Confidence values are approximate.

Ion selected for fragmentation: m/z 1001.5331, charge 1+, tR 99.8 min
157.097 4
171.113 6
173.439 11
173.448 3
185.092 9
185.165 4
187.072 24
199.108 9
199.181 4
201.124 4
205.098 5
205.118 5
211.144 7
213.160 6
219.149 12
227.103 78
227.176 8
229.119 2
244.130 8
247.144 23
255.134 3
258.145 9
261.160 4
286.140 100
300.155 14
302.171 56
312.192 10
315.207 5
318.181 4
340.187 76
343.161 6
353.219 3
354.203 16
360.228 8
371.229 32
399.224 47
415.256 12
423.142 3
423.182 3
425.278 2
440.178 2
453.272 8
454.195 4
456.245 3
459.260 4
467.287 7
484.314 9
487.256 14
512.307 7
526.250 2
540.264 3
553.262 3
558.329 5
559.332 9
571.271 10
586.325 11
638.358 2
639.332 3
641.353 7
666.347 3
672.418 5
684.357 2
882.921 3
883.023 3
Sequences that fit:
  GEVILGDIW: secure, 98%
Elemental formula: C47H72N10O14
Precursor error: +2.9 ppm
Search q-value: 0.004
Taxon: Homo sapiens
Observed mass: 1000.526 Da
Order taken from the database: G1-E2, G6-D7
Fragment annotation:
157.097 4 ?
171.113 6 ?
173.439 11 ?
173.448 3 ?
185.092 9 ?
185.165 4 ?
187.072 24 b2
199.108 9 ?
199.181 4 ?
201.124 4 ?
205.098 5 y1
205.118 5 ?
211.144 7 ?
213.160 6 ?
219.149 12 ?
227.103 78 ?
227.176 8 ?
229.119 2 ?
244.130 8 ?
247.144 23 ?
255.134 3 ?
258.145 9 a3
261.160 4 ?
286.140 100 b3
300.155 14 ?
302.171 56 ?
312.192 10 ?
315.207 5 ?
318.181 4 y2
340.187 76 ?
343.161 6 ?
353.219 3 ?
354.203 16 ?
360.228 8 ?
371.229 32 a4
399.224 47 b4
415.256 12 ?
423.142 3 ?
423.182 3 ?
425.278 2 ?
440.178 2 ?
453.272 8 ?
454.195 4 ?
456.245 3 ?
459.260 4 ?
467.287 7 ?
484.314 9 a5
487.256 14 ?
512.307 7 b5
526.250 2 ?
540.264 3 ?
553.262 3 ?
558.329 5 ?
559.332 9 ?
571.271 10 ?
586.325 11 ?
638.358 2 ?
639.332 3 ?
641.353 7 ?
666.347 3 b7-H2O
672.418 5 ?
684.357 2 b7
882.921 3 ?
883.023 3 ?

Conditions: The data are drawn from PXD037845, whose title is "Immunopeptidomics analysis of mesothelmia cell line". Taxonomy: Homo sapiens. Enzyme field: none; sample not digested. Spectrometer: Orbitrap Fusion.